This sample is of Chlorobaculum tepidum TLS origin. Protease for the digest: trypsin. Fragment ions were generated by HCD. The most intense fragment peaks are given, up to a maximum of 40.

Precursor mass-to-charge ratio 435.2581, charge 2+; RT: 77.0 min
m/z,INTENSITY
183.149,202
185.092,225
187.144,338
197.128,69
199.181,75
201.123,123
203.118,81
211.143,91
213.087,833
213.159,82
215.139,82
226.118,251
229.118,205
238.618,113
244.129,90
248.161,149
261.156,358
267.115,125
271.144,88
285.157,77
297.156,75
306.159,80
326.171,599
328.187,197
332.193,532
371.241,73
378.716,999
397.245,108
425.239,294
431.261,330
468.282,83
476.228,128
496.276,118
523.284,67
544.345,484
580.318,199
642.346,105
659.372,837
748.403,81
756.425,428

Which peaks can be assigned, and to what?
{"y2": 261.156, "y3": 332.193, "y4": 431.261, "y5": 544.345, "y6": 659.372, "y7": 756.425, "y7^2": 378.716, "b2": 211.143, "b3": 326.171, "y2-NH3": 244.129, "y6-NH3": 642.346, "a2": 183.149, "internal-PD-CO": 185.092, "internal-DI-CO": 201.123, "internal-PD": 213.087, "internal-IV": 213.159, "internal-DI": 229.118, "internal-VAN": 285.157, "internal-DIV": 328.187, "internal-PDIV": 425.239, "internal-PDIVA": 496.276}

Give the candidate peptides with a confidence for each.
LPDIVANK (prob. 0.99)

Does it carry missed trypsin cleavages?
No site was missed.

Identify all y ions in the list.
y2, y3, y4, y5, y6 and y7.

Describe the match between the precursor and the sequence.
Theory gives m/z 435.2582; the error is then -0.2 ppm.